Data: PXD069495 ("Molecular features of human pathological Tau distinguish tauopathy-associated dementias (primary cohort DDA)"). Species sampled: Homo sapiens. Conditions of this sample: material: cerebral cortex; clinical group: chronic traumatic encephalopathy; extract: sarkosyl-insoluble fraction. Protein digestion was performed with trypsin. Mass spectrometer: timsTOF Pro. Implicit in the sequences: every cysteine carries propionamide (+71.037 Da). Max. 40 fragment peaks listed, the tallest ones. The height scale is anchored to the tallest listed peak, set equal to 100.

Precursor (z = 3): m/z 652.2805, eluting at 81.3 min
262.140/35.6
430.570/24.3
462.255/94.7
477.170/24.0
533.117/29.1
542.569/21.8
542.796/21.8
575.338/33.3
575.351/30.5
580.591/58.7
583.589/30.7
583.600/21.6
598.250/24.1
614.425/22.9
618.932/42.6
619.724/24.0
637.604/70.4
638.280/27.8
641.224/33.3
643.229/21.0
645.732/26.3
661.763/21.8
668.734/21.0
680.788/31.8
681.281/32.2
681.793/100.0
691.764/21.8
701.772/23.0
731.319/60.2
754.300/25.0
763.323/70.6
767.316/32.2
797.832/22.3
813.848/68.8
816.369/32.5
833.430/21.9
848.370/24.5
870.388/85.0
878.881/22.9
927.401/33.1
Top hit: TDITYPAGFM[Oxidation]DVISIDK + an iron(III) ion in place of three protons (+52.911 Da) (site open) [0.40]
Marked peaks: y2 at 262.140, y4 at 462.255, y5 at 575.338, y12++ at 681.281, y13-NH3++ at 754.300, y16++ at 927.401